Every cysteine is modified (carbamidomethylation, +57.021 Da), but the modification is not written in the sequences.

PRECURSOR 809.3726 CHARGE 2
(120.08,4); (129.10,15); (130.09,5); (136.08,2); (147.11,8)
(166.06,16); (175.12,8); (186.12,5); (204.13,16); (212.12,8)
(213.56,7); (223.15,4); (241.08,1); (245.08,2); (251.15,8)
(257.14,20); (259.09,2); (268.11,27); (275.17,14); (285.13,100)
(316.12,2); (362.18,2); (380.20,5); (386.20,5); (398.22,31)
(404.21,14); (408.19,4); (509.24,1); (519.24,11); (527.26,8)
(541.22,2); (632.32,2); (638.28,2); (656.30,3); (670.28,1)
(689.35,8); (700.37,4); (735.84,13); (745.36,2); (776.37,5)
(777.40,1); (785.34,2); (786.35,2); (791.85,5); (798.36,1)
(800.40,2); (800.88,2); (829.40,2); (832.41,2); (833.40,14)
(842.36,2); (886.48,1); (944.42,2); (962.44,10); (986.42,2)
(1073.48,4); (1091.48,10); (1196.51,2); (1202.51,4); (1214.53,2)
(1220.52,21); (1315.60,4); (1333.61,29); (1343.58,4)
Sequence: FHLEEEGSGLDEAGK
Confidence: very high
Could also be: nothing close
PTMs: none; Chemical formula: C69H104N18O27; Mass error: -0.7 ppm; Share of listed intensity explained: 80%; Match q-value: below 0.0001; Species: Dreissena polymorpha; Observed mass: 1616.731 Da; Residues whose order the peaks leave open: none
Peak identities: Imm-F at 120.08 | y1-18 at 129.10 | y1-17 at 130.09 | y1 at 147.11 | y2-18 at 186.12 | y2 at 204.13 | HL-28 internal at 223.15 | EE-18 internal at 241.08 | DE internal at 245.08 | HL internal at 251.15 | a2 at 257.14 | EE internal at 259.09 | y3 at 275.17 | b2 at 285.13 | EEG internal at 316.12 | y4-18 at 386.20 | b3 at 398.22 | y4 at 404.21 | y5 at 519.24 | b4 at 527.26 | y6 at 632.32 | b5-18 at 638.28 | b5 at 656.30 | y7 at 689.35 | y14^2 at 735.84 | y8 at 776.37 | b6 at 785.34 | y9 at 833.40 | b7 at 842.36 | y10-18 at 944.42 | y10 at 962.44 | b9 at 986.42 | y11-18 at 1073.48 | y11 at 1091.48 | b11-18 at 1196.51 | y12-18 at 1202.51 | b11 at 1214.53 | y12 at 1220.52 | y13-18 at 1315.60 | y13 at 1333.61 | b12 at 1343.58

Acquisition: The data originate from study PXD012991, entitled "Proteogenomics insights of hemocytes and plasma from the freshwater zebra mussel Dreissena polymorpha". Organism of origin: Dreissena polymorpha. Proteolysis was carried out with trypsin. Which instrument? Q Exactive.